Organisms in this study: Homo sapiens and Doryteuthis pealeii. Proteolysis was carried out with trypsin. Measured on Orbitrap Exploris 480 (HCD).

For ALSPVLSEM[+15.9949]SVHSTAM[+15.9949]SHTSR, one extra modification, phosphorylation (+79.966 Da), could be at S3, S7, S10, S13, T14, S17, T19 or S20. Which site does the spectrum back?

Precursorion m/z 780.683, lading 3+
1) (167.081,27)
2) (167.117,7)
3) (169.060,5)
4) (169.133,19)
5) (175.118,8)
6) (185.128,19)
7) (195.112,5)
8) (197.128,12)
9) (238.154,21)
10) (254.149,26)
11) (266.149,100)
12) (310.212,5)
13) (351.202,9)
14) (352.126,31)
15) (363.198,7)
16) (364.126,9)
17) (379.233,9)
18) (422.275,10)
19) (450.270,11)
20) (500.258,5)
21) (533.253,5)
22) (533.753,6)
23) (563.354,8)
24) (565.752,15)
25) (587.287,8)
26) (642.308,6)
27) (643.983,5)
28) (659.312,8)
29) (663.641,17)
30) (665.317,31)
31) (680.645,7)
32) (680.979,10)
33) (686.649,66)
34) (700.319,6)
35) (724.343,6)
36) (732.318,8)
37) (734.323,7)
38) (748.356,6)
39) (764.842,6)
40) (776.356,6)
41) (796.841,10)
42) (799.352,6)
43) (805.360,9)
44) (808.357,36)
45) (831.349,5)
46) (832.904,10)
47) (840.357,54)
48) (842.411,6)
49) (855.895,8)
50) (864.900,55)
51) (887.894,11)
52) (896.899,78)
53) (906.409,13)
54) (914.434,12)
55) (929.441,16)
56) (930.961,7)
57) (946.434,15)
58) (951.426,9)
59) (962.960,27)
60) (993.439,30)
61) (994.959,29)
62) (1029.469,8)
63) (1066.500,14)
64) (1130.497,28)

Compatible with b3 at 352.126, y15²⁺ at 840.357 and y16²⁺ at 896.899: S3. Not compatible: S7. The site that agrees with b3 at 352.126, y15²⁺ at 840.357 and y16²⁺ at 896.899 is S3 and not S10. Putting the modification on S3 matches b3 at 352.126, y15²⁺ at 840.357 and y16²⁺ at 896.899; putting it on S13 does not. The modification resides on S3; written in full, ALS[+79.9663]PVLSEM[+15.9949]SVHSTAM[+15.9949]SHTSR.

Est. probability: 0.99
Ions assigned:
y1	175.118
y3	363.198
y4	500.258
y5	587.287
y6	734.323
y7	805.360
y8	906.409
y9	993.439
y10	1130.497
y10²⁺	565.752
y13²⁺	732.318
y14²⁺	796.841
y15²⁺	840.357
y16²⁺	896.899
y17²⁺	946.434
y18²⁺	994.959
y18³⁺	663.641
b2	185.128
b3	352.126
b7	748.356
y8-CH4SO	842.411
y9-CH4SO	929.441
y10-CH4SO	1066.500
y10-CH4SO²⁺	533.753
y13-CH4SO²⁺	700.319
y14-CH4SO²⁺	764.842
y15-CH4SO²⁺	808.357
y15-H2O²⁺	831.349
y16-CH4SO²⁺	864.900
y16-H2O²⁺	887.894
y17-CH4SO²⁺	914.434
y18-CH4SO²⁺	962.960
y19-H3PO4²⁺	1029.469
b2-H2O	167.117
b3-H3PO4	254.149
b4-H3PO4	351.202
b5-H3PO4	450.270
b6-H3PO4	563.354
internal PV-CO	169.133
internal PV	197.128
internal PVL	310.212
internal S[+79.9663]PV	364.126